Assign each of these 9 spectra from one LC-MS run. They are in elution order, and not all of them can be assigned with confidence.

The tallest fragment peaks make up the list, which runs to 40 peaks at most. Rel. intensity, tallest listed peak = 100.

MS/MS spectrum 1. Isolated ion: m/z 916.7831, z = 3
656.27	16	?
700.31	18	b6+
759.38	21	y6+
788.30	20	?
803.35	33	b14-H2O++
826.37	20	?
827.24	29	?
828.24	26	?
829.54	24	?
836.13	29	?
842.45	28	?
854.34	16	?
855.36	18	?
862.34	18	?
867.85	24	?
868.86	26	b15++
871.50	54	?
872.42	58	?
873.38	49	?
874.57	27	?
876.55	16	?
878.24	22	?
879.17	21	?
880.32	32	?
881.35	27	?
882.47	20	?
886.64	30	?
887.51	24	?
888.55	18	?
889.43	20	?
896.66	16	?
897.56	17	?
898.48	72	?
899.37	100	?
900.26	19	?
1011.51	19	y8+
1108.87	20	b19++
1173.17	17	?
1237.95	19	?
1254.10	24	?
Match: LKNQSESHKQAEENLHDQVQEQK with an M+1 precursor - uncertain; alternatively LKN[+0.9840]QSESHKQAEENLHDQVQEQK - outside chance; alternatively LKNQSESHKQAEEN[+0.9840]LHDQVQEQK - outside chance
The extra dalton could be deamidation or an isotope peak.

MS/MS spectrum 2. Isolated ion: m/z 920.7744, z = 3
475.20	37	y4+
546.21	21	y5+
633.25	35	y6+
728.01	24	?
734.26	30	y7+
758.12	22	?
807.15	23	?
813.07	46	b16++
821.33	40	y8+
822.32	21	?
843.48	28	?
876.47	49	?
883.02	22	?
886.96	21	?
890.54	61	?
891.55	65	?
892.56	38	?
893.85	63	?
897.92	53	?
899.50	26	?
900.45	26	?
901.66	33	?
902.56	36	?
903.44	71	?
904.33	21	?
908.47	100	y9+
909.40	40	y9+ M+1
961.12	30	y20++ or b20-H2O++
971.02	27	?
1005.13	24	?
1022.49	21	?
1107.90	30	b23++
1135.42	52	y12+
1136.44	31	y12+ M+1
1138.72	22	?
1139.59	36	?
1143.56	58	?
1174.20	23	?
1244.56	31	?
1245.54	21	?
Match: VNEAAPEKPQEDSGTAGGISSTSASVNR with an M+1 precursor - uncertain; alternatively VNEAAPEKPQ[+0.9840]EDSGTAGGISSTSASVNR - outside chance; alternatively VN[+0.9840]EAAPEKPQEDSGTAGGISSTSASVNR - outside chance

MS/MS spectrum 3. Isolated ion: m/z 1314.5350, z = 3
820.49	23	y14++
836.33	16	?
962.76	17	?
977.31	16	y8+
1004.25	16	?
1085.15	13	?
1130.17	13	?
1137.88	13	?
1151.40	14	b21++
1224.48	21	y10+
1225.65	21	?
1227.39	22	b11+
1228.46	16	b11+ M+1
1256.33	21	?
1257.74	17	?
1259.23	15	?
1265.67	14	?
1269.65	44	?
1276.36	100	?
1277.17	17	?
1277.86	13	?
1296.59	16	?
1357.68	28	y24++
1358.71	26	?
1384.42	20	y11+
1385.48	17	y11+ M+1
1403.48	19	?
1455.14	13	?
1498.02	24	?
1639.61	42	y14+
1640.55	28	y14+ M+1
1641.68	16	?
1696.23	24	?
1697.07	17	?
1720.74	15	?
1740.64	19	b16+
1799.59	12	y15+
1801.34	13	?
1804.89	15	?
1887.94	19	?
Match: EYVC[+57.0215]PGPHSEAPAC[+57.0215]NANSLSC[+57.0215]PSAC[+57.0215]SC[+57.0215]SNNIVDC[+57.0215]R with an M+1 precursor - probable
Formula: C155H242N50O59S6

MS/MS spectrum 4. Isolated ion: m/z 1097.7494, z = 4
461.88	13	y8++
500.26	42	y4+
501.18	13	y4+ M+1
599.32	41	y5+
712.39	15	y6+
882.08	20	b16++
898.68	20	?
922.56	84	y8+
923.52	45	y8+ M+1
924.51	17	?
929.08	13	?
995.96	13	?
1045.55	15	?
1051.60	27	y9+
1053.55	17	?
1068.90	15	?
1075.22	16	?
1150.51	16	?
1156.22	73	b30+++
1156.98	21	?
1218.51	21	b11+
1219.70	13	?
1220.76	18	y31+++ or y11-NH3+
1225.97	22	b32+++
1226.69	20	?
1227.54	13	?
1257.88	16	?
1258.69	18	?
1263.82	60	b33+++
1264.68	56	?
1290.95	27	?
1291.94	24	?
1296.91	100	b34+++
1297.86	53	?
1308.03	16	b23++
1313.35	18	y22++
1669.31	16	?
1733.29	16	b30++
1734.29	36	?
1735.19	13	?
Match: VRAEGQSC[+57.0215]ESNPNLGYPC[+57.0215]NHVMLSC[+57.0215]C[+57.0215]EGEEPLIVPEVR with an M+1 precursor - probable
Formula: C181H288N54O63S5

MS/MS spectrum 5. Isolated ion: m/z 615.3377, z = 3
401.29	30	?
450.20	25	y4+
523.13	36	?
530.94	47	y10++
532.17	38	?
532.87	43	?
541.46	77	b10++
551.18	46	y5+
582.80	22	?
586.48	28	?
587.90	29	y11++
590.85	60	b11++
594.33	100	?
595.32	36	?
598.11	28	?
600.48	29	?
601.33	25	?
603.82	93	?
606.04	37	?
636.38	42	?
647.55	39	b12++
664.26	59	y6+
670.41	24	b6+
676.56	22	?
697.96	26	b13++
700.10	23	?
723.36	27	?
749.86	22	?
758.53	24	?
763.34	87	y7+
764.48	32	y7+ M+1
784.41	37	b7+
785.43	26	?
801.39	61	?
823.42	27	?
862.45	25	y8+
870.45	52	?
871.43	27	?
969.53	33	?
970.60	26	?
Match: IRVN[+0.9840]SVNPTVVLTDMGK - favoured; alternatively IRVNSVN[+0.9840]PTVVLTDMGK - outside chance; alternatively IR[+0.9840]VNSVNPTVVLTDMGK - outside chance
The peaks do not settle the modification site.

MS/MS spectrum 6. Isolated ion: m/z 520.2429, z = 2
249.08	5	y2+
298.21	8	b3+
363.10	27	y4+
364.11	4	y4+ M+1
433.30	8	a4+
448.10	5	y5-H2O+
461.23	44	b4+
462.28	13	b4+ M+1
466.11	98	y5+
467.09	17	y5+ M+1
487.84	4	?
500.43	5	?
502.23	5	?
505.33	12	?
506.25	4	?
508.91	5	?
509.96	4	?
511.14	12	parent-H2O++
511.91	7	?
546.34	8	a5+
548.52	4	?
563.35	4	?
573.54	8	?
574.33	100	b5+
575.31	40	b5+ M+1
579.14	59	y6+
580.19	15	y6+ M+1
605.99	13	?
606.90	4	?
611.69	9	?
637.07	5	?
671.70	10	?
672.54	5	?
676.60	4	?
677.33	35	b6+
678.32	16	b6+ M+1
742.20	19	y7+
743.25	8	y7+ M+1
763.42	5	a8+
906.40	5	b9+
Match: ALLYLCGGDD - secure
Formula: C45H70N10O16S

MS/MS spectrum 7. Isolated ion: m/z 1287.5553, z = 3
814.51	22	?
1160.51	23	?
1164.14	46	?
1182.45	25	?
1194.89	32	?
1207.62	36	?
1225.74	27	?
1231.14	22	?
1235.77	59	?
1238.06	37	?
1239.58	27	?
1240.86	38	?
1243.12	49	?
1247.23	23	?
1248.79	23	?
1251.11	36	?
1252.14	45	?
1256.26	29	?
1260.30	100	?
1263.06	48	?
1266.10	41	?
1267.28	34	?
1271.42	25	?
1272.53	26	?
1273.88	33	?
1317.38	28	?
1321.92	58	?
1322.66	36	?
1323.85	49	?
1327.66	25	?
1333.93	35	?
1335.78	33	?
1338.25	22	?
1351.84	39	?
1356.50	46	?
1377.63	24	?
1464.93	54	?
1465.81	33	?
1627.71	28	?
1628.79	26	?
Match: unknown

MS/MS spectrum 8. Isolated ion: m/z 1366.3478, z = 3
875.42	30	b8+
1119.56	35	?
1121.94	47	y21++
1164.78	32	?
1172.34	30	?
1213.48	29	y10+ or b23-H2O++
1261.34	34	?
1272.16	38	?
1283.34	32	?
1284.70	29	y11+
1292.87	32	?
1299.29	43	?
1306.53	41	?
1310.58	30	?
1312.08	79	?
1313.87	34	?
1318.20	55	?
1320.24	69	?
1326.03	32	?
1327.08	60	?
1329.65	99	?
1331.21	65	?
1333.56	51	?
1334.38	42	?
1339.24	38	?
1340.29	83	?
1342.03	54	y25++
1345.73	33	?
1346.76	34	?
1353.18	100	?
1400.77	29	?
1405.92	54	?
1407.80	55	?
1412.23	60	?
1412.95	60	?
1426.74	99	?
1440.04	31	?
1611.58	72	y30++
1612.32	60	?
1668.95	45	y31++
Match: ALEAFDLDPAQWGVNVQPYSGSPANLAAYTALLQPHDR with an M+1 precursor - uncertain

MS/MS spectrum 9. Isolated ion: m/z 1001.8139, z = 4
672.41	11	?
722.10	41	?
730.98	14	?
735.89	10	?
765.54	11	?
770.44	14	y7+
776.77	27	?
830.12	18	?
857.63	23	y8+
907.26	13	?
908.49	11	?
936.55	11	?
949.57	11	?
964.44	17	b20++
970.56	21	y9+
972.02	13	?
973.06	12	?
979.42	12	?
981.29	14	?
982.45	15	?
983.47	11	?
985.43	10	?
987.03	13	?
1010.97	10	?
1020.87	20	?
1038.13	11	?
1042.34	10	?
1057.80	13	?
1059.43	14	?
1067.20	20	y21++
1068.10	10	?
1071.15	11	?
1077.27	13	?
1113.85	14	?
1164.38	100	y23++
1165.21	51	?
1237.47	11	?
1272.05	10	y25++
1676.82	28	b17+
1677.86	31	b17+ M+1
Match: TPIPTPSTLPALATVSEPPGPLPSVPVESSLLSGVVQVLR with an M+1 precursor - uncertain

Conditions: This sample is of Mus musculus origin. Sample conditions: material: pulmonary artery smooth muscle cells; treatment: hypoxia. Digestion: trypsin. The spectra were recorded on Orbitrap Fusion ETD. Fragments were measured at unit resolution, so match them within 0.5 m/z.